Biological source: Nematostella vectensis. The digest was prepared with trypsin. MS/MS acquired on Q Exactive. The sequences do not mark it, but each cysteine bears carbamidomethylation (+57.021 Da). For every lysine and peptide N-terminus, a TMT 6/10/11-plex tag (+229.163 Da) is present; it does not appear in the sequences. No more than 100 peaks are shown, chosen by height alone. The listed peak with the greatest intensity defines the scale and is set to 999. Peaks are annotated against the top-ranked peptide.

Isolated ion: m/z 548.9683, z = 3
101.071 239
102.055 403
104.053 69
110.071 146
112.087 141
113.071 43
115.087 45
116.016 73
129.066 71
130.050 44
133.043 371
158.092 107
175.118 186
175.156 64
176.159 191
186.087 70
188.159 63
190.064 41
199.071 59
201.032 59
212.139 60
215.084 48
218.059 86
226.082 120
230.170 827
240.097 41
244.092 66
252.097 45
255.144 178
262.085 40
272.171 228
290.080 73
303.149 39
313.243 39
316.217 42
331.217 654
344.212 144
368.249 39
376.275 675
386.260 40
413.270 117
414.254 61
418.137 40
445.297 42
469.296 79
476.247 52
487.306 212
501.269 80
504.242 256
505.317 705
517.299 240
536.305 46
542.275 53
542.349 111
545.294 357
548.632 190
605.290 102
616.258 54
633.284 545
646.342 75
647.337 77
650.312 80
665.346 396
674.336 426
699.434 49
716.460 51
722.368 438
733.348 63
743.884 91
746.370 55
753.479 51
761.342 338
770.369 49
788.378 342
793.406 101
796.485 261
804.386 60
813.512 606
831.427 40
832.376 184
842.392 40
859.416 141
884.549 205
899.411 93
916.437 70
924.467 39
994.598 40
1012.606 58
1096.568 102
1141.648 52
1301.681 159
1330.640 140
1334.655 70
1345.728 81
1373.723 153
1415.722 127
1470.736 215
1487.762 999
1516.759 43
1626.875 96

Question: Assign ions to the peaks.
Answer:
175.118,y1 +R
272.171,y2 +P
716.460,y4 +SK
813.512,y5 +P
884.549,y6 +A
1012.606,y7 +Q
1141.648,y8 +E
1301.681,y9 +C
344.212,b1 +N
504.242,b2 +C
633.284,b3 +E
761.342,b4 +Q
832.376,b5 +A
1373.723,b8 +PSK
158.092,y1-NH3
255.144,y2-NH3
699.434,y4-NH3
796.485,y5-NH3
994.598,y7-H2O
616.258,b3-NH3
316.217,a1
476.247,a2
605.290,a3
733.348,a4
804.386,a5
1345.728,a8
418.137,internal CEQ
542.349,internal PSK
101.071,imm. Q
102.055,imm. E
112.087,imm. R-NH3
133.043,imm. C(cam)
230.170,cleaved tag

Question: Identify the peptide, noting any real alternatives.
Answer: {"NCEQAPSKPR": "99%"}